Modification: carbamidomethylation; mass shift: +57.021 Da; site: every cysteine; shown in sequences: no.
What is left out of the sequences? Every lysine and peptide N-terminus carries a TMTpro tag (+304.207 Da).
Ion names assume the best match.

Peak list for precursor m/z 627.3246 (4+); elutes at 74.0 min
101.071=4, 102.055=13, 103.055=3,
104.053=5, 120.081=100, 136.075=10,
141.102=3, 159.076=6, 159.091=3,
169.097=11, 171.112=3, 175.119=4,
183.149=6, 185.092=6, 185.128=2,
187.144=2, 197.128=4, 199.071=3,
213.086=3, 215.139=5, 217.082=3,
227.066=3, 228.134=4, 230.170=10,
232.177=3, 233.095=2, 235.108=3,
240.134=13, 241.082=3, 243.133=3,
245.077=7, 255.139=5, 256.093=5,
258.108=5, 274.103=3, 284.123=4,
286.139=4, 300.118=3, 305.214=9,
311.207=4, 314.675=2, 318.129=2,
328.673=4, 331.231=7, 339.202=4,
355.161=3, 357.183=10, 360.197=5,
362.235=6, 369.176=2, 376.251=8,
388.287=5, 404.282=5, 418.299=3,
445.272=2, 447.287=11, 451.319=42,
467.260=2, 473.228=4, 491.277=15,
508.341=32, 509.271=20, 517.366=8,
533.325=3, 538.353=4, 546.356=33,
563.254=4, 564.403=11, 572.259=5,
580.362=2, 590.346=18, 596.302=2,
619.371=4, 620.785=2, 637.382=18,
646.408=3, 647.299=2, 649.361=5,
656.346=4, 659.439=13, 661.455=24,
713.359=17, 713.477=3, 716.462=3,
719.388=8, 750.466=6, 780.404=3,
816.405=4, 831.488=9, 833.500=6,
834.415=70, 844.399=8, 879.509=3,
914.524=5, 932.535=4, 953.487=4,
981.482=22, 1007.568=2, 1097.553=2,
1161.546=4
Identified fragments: 451.319 [y1 +K], 508.341 [y2 +G], 637.382 [y3 +E], 750.466 [y4 +L], 879.509 [y5 +E], 1007.568 [y6 +Q], 362.235 [b1 +G], 509.271 [b2 +M(ox)], 713.359 [b4 +FG], 844.399 [b5 +M], 619.371 [y3-H2O], 445.272 [b2-CH4SO], 649.361 [b4-CH4SO], 780.404 [b5-CH4SO], 816.405 [a5], 240.134 [int(PAA)], 284.123 [int(DPA)], 300.118 [int(TTD-H2O)], 318.129 [int(TTD)], 339.202 [int(PAAV)], 355.161 [int(DPAA)], 467.260 [int(PAAVQ)], 596.302 [int(PAAVQE)], 101.071 [imm(Q)], 102.055 [imm(E)], 104.053 [imm(M)], 120.081 [imm(F)], 305.214 [cleaved tag]
Possible peptides:
* GM(ox)FGMTTDPAAVQELEGK, 99%
Formula: C96[13C]14H178N22[15N]4O35S2; Matched intensity: 40%; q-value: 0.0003; Neutral mass: 2505.269 Da; Residues whose order the peaks leave open: F3-G4, T6-V12
Looks chimeric with: AAVIGDTIGDPLK/3 at m/z 626.71, with 447.287 [b2], 546.356 [b3], 564.403 [y2], 659.439 [b4], 661.455 [y3], 716.462 [b5], 831.488 [b6], 833.500 [y5], 932.535 [b7]

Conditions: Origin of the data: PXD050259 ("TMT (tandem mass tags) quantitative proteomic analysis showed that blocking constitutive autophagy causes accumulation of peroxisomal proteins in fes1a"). organism=Arabidopsis thaliana. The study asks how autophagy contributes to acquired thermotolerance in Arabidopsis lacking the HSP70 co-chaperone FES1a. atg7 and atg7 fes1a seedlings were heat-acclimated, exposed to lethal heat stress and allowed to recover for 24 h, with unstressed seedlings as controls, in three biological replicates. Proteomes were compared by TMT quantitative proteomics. Sample conditions: material: seedlings; medium: MS solid medium. Cleaved with trypsin. For these measurements the instrument was Q Exactive HF and fragmentation was done by HCD.